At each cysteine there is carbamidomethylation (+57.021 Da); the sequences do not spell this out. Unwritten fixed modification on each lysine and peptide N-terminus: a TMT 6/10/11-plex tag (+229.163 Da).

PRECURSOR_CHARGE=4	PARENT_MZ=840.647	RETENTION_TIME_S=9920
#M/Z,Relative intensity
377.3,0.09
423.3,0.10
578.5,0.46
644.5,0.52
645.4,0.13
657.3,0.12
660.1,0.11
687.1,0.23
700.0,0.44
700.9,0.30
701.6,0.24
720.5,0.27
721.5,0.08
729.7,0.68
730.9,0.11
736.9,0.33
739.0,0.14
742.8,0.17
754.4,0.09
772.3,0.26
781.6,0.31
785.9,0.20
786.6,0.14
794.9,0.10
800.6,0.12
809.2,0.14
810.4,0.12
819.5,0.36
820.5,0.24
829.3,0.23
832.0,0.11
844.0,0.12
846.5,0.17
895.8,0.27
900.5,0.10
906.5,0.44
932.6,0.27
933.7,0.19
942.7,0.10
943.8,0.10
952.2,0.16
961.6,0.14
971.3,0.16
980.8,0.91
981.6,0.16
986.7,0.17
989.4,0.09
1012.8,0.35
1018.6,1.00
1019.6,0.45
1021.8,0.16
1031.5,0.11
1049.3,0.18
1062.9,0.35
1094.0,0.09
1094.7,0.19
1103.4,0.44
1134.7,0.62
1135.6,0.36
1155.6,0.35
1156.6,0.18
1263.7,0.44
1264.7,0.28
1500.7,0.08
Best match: no confident match

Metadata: Sample from Homo sapiens. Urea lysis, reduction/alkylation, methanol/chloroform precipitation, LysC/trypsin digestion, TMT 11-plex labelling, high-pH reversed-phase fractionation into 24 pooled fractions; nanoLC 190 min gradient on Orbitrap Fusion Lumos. The protease used was trypsin. How were the spectra acquired? On Orbitrap Fusion Lumos, using CID. Fragment masses are of low resolution, good to about 0.5 m/z.